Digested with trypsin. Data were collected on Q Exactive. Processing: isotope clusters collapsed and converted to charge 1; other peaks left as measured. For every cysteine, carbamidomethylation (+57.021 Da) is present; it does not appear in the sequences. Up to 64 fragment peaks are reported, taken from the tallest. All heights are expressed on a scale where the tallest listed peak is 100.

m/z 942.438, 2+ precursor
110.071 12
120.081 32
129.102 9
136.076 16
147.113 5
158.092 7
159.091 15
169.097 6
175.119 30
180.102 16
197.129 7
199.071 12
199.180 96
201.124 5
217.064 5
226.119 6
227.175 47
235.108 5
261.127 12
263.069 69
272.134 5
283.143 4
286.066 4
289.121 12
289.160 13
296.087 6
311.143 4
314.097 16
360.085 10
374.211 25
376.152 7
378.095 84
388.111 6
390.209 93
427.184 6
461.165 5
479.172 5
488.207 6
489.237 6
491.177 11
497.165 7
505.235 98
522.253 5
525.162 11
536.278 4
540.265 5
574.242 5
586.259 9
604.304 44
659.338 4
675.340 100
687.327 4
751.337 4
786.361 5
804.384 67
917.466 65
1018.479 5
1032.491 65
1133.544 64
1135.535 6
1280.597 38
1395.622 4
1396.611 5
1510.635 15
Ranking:
#1 LIM[+15.9949]DDFTDLEAVDTNR | high
Modified residues: oxidation on M3
Elemental formula: C79H126N20O31S
Matched intensity: 78%
Backbone bonds with an ion: 13 of 15
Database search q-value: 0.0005
Observed mass: 1882.861 Da
Stretches of unproven order: D5-F6
Explained peaks:
  120.081 imm. F
  158.092 y1-NH3
  175.119 y1
  199.180 a2
  227.175 b2
  261.127 internal IM[+15.9949]
  263.069 internal M[+15.9949]D
  272.134 y2-NH3
  289.160 y2
  374.211 b3
  376.152 internal IM[+15.9949]D
  378.095 internal M[+15.9949]DD
  390.209 y3
  488.207 y4-NH3
  489.237 b4
  491.177 internal IM[+15.9949]DD
  505.235 y4
  525.162 internal M[+15.9949]DDF
  540.265 b5-CH4SO
  586.259 b5-H2O
  604.304 y5
  675.340 y6
  751.337 b6
  804.384 y7
  917.466 y8
  1032.491 y9
  1133.544 y10